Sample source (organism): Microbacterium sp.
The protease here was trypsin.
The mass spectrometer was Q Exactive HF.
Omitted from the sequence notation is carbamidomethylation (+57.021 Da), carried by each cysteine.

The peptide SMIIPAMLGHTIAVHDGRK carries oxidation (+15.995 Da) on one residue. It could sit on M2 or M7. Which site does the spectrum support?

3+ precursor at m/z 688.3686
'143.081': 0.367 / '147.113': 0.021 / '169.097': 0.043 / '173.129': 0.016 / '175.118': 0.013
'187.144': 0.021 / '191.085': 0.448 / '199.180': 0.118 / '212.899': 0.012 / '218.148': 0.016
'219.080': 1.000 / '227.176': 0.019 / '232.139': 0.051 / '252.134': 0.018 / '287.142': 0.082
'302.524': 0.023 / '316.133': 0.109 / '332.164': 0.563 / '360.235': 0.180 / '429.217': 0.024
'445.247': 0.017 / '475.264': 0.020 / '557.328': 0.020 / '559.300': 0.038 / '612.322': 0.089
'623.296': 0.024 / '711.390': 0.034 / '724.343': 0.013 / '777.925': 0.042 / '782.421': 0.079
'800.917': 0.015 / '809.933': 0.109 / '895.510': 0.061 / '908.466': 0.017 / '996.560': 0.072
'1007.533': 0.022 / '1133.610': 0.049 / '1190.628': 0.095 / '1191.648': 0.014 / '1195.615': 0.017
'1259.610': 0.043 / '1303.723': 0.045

With the modification at M7, the peptide reads SMIIPAM(ox)LGHTIAVHDGRK. Judged by b_2 at 219.080, b_3 at 332.164 and y_15++ at 809.933, the fit is to M7 and not to M2.

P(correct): 99%
Marked peaks: {"147.113": "y_1", "169.097": "PA internal", "191.085": "a_2", "199.180": "II-CO internal", "219.080": "b_2", "227.176": "II internal", "316.133": "PAM(ox) internal", "332.164": "b_3", "360.235": "y_3", "429.217": "IPAM(ox) internal", "445.247": "b_4", "475.264": "y_4", "612.322": "y_5", "623.296": "PAM(ox)LGH internal", "711.390": "y_6", "777.925": "y_15-CH4SO++", "782.421": "y_7", "800.917": "y_15-H2O++", "809.933": "y_15++", "895.510": "y_8", "996.560": "y_9", "1133.610": "y_10", "1190.628": "y_11", "1303.723": "y_12"}